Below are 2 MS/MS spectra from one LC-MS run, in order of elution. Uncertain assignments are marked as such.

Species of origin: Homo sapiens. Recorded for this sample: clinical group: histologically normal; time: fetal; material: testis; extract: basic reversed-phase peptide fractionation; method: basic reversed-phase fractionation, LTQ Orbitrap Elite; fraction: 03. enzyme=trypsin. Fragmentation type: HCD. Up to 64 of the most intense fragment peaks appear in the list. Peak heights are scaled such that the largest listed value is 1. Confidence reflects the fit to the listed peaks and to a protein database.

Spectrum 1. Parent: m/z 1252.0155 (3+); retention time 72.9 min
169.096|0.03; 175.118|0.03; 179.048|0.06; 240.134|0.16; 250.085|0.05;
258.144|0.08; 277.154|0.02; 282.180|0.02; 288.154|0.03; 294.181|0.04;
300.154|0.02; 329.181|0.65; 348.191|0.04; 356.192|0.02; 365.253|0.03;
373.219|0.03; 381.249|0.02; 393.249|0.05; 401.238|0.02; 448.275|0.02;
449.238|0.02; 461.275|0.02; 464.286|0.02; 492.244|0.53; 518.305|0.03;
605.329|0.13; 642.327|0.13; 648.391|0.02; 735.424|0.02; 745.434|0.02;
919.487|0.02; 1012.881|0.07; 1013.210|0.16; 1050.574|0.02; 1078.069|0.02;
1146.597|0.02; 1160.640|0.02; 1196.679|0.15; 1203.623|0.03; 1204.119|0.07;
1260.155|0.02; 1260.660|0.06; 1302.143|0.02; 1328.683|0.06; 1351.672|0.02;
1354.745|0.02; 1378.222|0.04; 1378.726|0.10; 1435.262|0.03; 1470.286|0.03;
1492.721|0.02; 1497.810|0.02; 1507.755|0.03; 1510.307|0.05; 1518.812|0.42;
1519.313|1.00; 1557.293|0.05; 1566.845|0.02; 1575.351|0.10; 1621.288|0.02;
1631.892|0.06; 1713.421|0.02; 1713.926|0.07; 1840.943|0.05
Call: [+43.0058]-TLAYLLPAIVHINHQPYLERGDGPIC[+57.0215]LVLAPTR (90%)
Modified residues: carbamylation on the N-terminus and carbamidomethylation on C26
Elemental formula: C171H273N47O46S
Source protein: Probable ATP-dependent RNA helicase DDX17 (DDX17, Q92841)
Organism: Homo sapiens
Residues whose order the peaks leave open: T1-L2, A8-I9, Q15-D22, G23-A30, P31-T32
Labelled peaks: 1519.313 is y27++ iso1 | 329.181 is b3 | 492.244 is b4 | 1518.812 is y27++ | 240.134 is b2-H2O | 1196.679 is y11 | 605.329 is b5 | 1378.726 is y24++ iso1 | 1575.351 is y28++ | 258.144 is b2 | 1713.926 is y30++ iso1 | 1204.119 is y21++ iso1 | 1328.683 is y23++ | 1631.892 is y29++ | 1260.660 is y22++ iso1 | 1510.307 is y27-NH3++ | 348.191 is LAY internal | 1378.222 is y24++ | 1203.623 is y21++ | 169.096 is PA internal | 175.118 is y1 | 518.305 is PAIVH internal | 373.219 is y3 | 1470.286 is y26++ | 1713.421 is y30++ | 461.275 is LAYL internal | 1260.155 is y22++ | 1146.597 is y20++ | 282.180 is LPA internal | 356.192 is y3-NH3 | 1566.845 is y28-NH3++ | 277.154 is YL internal | 381.249 is PAIV internal | 1078.069 is y19++

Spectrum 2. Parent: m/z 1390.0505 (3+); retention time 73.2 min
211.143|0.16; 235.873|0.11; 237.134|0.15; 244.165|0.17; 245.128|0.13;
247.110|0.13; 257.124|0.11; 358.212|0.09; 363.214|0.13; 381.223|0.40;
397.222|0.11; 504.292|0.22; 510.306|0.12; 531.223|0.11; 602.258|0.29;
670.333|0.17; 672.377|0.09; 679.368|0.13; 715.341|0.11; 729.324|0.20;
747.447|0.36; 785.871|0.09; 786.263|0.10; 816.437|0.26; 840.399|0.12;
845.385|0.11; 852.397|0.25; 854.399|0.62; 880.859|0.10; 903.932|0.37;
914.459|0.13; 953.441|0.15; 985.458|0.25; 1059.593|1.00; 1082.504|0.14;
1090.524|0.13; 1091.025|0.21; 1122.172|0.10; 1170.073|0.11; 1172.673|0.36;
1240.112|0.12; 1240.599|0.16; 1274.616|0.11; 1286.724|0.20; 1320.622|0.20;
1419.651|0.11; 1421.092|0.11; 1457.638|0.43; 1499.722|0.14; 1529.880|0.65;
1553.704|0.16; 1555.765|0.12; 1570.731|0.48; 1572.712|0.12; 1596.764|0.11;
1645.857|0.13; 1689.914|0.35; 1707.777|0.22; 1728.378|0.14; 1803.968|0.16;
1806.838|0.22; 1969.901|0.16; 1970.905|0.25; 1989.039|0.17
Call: C[+57.0215]LQQ[+0.9840]ALHTFQNDIHVYPIWLC[+57.0215]PFILPSQPGLVHPK (60%); C[+57.0215]LQ[+0.9840]QALHTFQNDIHVYPIWLC[+57.0215]PFILPSQPGLVHPK (40%)
Positional isomers that this scan does not fully resolve.
Source protein: Delta(24)-sterol reductase (DHCR24, Q15392)
Organism: Homo sapiens
Labelled peaks (best match): 1059.593 is y10 | 1529.880 is y14 | 854.399 is b14++ | 1570.731 is b13 | 1457.638 is b12 | 381.223 is y3 | 903.932 is b15++ | 1172.673 is y11 | 747.447 is y7 | 1689.914 is y15 | 602.258 is b5 | 852.397 is b7 | 985.458 is b16++ | 1970.905 is b16 iso1 | 1806.838 is b15 | 504.292 is PGLVH internal | 1707.777 is b14 | 1091.025 is b18++ iso1 | 729.324 is b12++ | 670.333 is PIWLC[+57.0215] internal | 1989.039 is y17 | 244.165 is y2 | 211.143 is PI internal | 1969.901 is b16 | 1553.704 is b13-NH3 | 237.134 is HV internal | 953.441 is b8 | 1082.504 is b9-H2O | 245.128 is PF internal | 363.214 is y3-H2O | 1090.524 is b18++ | 1240.112 is b20++ | 510.306 is PIWL internal | 397.222 is PIW internal | 715.341 is b6 | 531.223 is b4 | 845.385 is b14-H2O++ | 358.212 is PFI internal | 785.871 is b13++